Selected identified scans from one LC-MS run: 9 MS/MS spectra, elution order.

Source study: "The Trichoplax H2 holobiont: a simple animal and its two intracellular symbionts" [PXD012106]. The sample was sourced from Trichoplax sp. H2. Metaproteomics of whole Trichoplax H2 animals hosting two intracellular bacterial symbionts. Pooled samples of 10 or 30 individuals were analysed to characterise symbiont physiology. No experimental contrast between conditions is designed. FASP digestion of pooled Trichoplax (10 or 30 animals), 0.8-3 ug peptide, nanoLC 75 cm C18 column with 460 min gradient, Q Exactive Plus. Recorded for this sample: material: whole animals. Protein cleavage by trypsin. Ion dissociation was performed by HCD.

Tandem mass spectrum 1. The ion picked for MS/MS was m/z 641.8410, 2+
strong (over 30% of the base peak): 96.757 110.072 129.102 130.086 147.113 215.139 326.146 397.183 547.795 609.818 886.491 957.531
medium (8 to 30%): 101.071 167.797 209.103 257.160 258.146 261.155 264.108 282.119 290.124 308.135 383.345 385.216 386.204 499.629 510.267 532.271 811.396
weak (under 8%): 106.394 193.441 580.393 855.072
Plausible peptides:
  STHALQLEQQK (99%)
Chemical formula: C54H91N17O19 | Explained intensity: 71% | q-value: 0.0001
What each peak is: 101.07 is immonium Q, 110.07 is immonium H, 129.10 is y1-H2O, 130.09 is y1-NH3, 147.11 is y1, 209.10 is int. HA, 257.16 is y2-H2O, 258.15 is y2-NH3, 308.14 is b3-H2O, 326.15 is b3, 385.22 is y3-H2O, 386.20 is y3-NH3, 397.18 is b4, 510.27 is b5, 532.27 is y4, 547.80 is y9++, 886.49 is y7, 957.53 is y8

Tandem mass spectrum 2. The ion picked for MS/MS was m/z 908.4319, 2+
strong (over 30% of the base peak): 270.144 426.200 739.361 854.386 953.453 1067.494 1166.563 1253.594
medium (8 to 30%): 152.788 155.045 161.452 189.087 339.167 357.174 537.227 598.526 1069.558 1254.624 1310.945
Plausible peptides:
  STVSSTSVNVDSSTTTSR (90%)
Chemical formula: C70H122N22O34 | Explained intensity: 71% | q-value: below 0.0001
What each peak is: 189.09 is b2, 270.14 is b3-H2O, 357.17 is b4-H2O, 739.36 is y7, 854.39 is y8, 953.45 is y9, 1067.49 is y10, 1166.56 is y11, 1253.59 is y12

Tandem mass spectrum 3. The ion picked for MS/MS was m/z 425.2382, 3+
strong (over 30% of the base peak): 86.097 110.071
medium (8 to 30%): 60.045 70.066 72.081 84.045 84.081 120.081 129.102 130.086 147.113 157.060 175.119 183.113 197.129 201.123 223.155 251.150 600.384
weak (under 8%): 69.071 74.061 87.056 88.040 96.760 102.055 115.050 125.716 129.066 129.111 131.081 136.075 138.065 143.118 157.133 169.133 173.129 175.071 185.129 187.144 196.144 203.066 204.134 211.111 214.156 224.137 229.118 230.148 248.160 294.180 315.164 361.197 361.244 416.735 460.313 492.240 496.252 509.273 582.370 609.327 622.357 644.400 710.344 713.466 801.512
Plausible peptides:
  SDLAKDPSVLTK (99%)
Chemical formula: C55H96N14O20 | Explained intensity: 47% | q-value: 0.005
What each peak is: 60.05 is a1, 70.07 is immonium P, 72.08 is immonium V, 74.06 is y1++, 84.08 is immonium K-NH3, 86.10 is immonium L/I, 88.04 is immonium D, 129.10 is y1-H2O, 130.09 is y1-NH3, 147.11 is y1, 175.07 is a2, 203.07 is b2, 230.15 is y2-H2O, 248.16 is y2, 315.16 is int. AKD, 361.24 is y3, 460.31 is y4, 644.40 is y6

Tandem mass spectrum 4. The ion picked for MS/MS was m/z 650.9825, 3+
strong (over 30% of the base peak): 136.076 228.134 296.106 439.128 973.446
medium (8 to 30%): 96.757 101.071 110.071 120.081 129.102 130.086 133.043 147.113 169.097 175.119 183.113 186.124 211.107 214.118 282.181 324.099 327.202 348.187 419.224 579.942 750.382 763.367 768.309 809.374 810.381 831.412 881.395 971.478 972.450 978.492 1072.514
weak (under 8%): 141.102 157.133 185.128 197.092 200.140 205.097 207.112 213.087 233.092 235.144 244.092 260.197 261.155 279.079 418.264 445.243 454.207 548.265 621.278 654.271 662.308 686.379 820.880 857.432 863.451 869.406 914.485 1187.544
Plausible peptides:
  KAIESVDNNVINSMC[Carbamidomethyl]TR (90%)
Chemical formula: C78H135N25O29S2 | Explained intensity: 12% | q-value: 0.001
What each peak is: 133.04 is immonium C(cam), 175.12 is y1, 183.11 is b2-NH3, 200.14 is b2, 654.27 is y5, 768.31 is y6, 857.43 is b8, 881.40 is y7, 971.48 is b9
Looks chimeric with: INVYFNEASGGK, charge 2, m/z 649.82; its peaks: 147.11 is y1, 228.13 is b2, 261.16 is y3, 327.20 is b3, 348.19 is y4, 419.22 is y5, 548.27 is y6, 662.31 is y7, 809.37 is y8

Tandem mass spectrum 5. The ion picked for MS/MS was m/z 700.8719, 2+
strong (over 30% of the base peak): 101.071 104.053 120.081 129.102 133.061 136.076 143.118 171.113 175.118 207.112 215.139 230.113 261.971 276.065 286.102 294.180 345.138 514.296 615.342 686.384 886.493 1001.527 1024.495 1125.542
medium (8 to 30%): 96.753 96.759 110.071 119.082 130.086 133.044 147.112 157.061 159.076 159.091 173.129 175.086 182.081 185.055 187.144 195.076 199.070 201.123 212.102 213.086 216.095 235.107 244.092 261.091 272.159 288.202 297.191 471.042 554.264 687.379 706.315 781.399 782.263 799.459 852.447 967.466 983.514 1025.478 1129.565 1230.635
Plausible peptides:
  AVTQDSIATPELR (99%)
Chemical formula: C59H101N17O22 | Explained intensity: 35% | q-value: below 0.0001
What each peak is: 101.07 is immonium Q, 143.12 is a2, 171.11 is b2, 175.12 is y1, 272.16 is b3, 288.20 is y2, 345.14 is int. TQD, 514.30 is y4, 615.34 is y5, 686.38 is y6, 799.46 is y7, 886.49 is y8, 967.47 is b10-NH3, 983.51 is y9-H2O, 1001.53 is y9, 1129.57 is y10, 1230.64 is y11

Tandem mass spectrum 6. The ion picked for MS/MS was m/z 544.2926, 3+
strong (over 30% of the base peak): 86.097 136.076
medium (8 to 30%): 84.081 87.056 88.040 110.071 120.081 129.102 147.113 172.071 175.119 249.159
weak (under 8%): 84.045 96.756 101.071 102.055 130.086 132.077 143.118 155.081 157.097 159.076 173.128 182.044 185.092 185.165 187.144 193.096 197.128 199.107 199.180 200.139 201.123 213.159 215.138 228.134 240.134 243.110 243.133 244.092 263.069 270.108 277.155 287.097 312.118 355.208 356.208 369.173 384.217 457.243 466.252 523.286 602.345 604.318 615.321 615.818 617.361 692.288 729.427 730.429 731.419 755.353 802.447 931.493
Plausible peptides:
  TLSVNAAQDATELVAK (90%)
Chemical formula: C69H119N19O26 | Explained intensity: 47% | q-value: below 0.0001
What each peak is: 84.05 is immonium E-H2O, 84.08 is immonium K-NH3, 86.10 is immonium L/I, 87.06 is immonium N, 88.04 is immonium D, 101.07 is immonium Q, 102.06 is immonium E, 129.10 is y1-H2O, 130.09 is y1-NH3, 147.11 is y1, 187.14 is a2, 197.13 is b2-H2O, 200.14 is y2-H2O, 201.12 is y2-NH3, 215.14 is b2, 523.29 is y10++, 615.82 is y12++, 731.42 is y7

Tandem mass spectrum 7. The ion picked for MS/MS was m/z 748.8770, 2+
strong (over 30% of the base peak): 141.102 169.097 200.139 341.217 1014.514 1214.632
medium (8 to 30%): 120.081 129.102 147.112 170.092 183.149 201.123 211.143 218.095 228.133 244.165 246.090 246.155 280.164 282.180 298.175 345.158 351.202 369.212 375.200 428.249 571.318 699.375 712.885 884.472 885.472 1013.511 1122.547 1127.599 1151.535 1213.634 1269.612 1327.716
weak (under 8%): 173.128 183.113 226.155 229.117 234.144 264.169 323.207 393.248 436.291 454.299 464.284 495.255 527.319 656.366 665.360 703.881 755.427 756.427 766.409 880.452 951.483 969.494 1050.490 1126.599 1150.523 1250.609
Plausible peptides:
  NLFGNANTGINFSK (90%)
Chemical formula: C66H101N19O21 | Explained intensity: 15% | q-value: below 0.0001
What each peak is: 120.08 is immonium F, 129.10 is y1-H2O, 147.11 is y1, 200.14 is a2, 228.13 is b2, 234.14 is y2, 375.20 is b3, 495.26 is y4, 665.36 is y6, 766.41 is y7, 880.45 is y8, 951.48 is y9, 1122.55 is y11, 1269.61 is y12
Looks chimeric with: APLSIEEVEVSPPK, charge 2, m/z 747.90; its peaks: 169.10 is b2, 244.17 is y2, 282.18 is b3, 341.22 is y3, 369.21 is b4, 428.25 is y4, 527.32 is y5, 755.43 is y7, 884.47 is y8, 1013.51 is y9, 1126.60 is y10, 1213.63 is y11

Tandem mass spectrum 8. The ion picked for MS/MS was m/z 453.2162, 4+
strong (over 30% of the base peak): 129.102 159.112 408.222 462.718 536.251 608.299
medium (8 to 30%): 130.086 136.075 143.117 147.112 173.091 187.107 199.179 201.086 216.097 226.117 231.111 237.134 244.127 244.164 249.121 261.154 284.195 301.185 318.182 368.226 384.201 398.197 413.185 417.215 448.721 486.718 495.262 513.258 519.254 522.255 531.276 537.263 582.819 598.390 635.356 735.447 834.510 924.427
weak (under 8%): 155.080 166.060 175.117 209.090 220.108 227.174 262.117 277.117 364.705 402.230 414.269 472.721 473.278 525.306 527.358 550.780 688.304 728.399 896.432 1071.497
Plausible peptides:
  VHRLEC[Carbamidomethyl]EFMAEFNK (99%)
Chemical formula: C79H120N22O23S2 | Explained intensity: 55% | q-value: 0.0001
What each peak is: 129.10 is y1-H2O, 130.09 is y1-NH3, 147.11 is y1, 173.09 is int. AE-CO, 201.09 is int. AE, 237.13 is b2, 244.13 is y2-NH3, 249.12 is int. EF-CO, 261.15 is y2, 262.12 is int. FN, 277.12 is int. EF, 318.18 is b5++, 398.20 is b6++, 408.22 is y3, 462.72 is b7++, 519.25 is y4-H2O, 536.25 is b8++, 537.26 is y4, 608.30 is y5, 635.36 is b5, 896.43 is a7, 924.43 is b7, 1071.50 is b8

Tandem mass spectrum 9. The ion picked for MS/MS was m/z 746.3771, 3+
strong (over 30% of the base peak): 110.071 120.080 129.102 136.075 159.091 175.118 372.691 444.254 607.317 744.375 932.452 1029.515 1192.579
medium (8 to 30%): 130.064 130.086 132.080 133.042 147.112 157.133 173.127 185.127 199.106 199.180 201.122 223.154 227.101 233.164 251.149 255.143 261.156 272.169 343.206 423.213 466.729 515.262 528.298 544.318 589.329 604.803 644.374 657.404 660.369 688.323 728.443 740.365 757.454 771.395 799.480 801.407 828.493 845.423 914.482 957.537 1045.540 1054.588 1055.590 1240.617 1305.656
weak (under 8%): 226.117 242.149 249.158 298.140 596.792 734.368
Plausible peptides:
  SITRDDLLDYISTHYTAPR (99%)
Chemical formula: C98H153N27O33 | Explained intensity: 57% | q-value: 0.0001
What each peak is: 110.07 is immonium H, 136.08 is immonium Y, 173.13 is a2, 175.12 is y1, 201.12 is b2, 255.14 is y2-NH3, 272.17 is y2, 343.21 is y3, 372.69 is y6++, 423.21 is y7++, 444.25 is y4, 466.73 is y8++, 515.26 is b9++, 596.79 is b10++, 604.80 is y10++, 607.32 is y5, 688.32 is b6, 740.37 is prec-H2O+++, 744.38 is y6, 801.41 is b7, 845.42 is y7, 914.48 is b8, 932.45 is y8, 1029.52 is b9, 1045.54 is y9, 1192.58 is b10, 1305.66 is b11